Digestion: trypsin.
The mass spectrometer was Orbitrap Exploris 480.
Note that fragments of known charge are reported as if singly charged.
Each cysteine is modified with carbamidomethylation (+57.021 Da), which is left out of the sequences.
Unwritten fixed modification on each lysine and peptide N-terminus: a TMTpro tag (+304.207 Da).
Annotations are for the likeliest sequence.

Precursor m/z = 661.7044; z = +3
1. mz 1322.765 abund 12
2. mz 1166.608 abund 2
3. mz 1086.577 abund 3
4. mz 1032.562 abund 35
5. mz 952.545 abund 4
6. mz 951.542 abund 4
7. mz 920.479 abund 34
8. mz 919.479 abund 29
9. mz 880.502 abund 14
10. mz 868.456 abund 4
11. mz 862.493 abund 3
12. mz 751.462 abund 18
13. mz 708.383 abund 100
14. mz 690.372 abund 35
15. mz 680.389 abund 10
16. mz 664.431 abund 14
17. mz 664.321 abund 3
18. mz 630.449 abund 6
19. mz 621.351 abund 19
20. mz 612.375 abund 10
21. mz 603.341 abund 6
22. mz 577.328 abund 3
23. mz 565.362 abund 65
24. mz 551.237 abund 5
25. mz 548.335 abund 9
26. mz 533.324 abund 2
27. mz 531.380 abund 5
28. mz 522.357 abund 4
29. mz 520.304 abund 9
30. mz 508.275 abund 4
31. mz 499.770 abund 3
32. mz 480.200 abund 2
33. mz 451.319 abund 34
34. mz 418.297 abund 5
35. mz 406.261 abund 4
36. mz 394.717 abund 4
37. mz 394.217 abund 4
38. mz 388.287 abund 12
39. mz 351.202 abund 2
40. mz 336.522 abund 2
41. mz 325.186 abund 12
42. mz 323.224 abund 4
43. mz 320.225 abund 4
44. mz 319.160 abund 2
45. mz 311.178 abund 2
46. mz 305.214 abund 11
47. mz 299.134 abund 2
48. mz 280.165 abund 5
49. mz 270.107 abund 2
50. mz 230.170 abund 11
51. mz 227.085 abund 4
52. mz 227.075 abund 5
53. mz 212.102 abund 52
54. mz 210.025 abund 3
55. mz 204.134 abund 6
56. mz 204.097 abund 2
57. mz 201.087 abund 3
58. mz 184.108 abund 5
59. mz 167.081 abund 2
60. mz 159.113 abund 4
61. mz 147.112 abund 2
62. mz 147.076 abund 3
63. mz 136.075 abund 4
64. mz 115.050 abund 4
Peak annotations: {"internal PN-CO": 184.108, "internal AE": 201.087, "internal PN": 212.102, "internal SPN": 299.134, "intact tag": 305.214, "internal PNL": 325.186, "b1": 406.261, "y1": 451.319, "b2": 520.304, "y2-NH3": 548.335, "y2": 565.362, "b3-H2O": 603.341, "b3": 621.351, "y3": 664.431, "a4": 680.389, "b4-H2O": 690.372, "b4": 708.383, "y4": 751.462, "y5-H2O": 862.493, "y5": 880.502, "b6": 919.479, "y6": 951.542, "y6 isotope": 952.545, "b7": 1032.562, "b8-NH3": 1086.577}
Ranking:
1. TNTSPNLAESVNK [99%]
Mods: only the fixed ones
Elemental formula: C72[13C]14H145N19[15N]4O29
Precursor mass error: -0.8 ppm
Explained intensity: 72%
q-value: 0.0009
Observed mass: 1982.091 Da
Order taken from the database: P5-N6